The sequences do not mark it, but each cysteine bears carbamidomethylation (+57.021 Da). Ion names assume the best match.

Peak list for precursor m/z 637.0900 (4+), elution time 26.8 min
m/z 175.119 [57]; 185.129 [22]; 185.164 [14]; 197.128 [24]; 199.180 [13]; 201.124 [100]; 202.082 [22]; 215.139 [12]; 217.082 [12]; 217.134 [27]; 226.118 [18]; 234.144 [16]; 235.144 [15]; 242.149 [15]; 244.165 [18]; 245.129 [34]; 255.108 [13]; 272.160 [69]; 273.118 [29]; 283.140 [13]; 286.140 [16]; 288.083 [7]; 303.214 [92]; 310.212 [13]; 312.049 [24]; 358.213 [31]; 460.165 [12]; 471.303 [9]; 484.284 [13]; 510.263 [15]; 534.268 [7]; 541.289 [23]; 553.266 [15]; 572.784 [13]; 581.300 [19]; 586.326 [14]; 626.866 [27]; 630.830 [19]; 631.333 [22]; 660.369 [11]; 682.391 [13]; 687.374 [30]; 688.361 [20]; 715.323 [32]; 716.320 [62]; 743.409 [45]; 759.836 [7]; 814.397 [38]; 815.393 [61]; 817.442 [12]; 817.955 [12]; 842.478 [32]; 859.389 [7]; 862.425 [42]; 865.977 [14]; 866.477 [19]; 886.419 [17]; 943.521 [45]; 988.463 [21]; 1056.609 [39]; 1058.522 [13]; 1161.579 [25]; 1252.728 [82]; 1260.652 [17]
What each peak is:
* 303.214 = y2
* 716.320 = b6 M+1
* 815.393 = b7 M+1
* 175.119 = y1
* 862.425 = y7
* 814.397 = b7
* 715.323 = b6
* 358.213 = int(PFL)
* 687.374 = y12 2+
* 1161.579 = y10
* 631.333 = y11 2+ M+1
* 630.830 = y11 2+
* 866.477 = y15 2+ M+1
* 581.300 = y10 2+
* 1260.652 = y11
* 865.977 = y15 2+
* 572.784 = y10-NH3 2+
* 1058.522 = b9
* 817.442 = y14 2+
* 660.369 = y5
First choice: VKEDENVPFLLVGNKSDLEDKR selected as M+1
Estimated probability: 90%
Runners-up: none in contention
Protein: Ras-related protein Ral-A (RALA, P11233); Organism: Homo sapiens; Residues whose order the peaks leave open: V1-N6, G13-K15, S16-D17, L18-D20
Likely also present: SIAIGSQPVLTVGTTHISK, charge 3, m/z 637.03; its peaks: b2 201.124, y2 234.144, b3 272.160, y7 743.409, y8 842.478, y9 943.521, y10 1056.609, y12 1252.728

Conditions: Sample origin: Homo sapiens. Sample conditions: material: lung tissue; clinical group: lung squamous cell carcinoma tumor; method: label-free LC-MS/MS, Q Exactive, basic reversed-phase fractionation; fraction: bRPLC fraction 05. Proteins were cut into peptides with trypsin. Peptide fragmentation: HCD.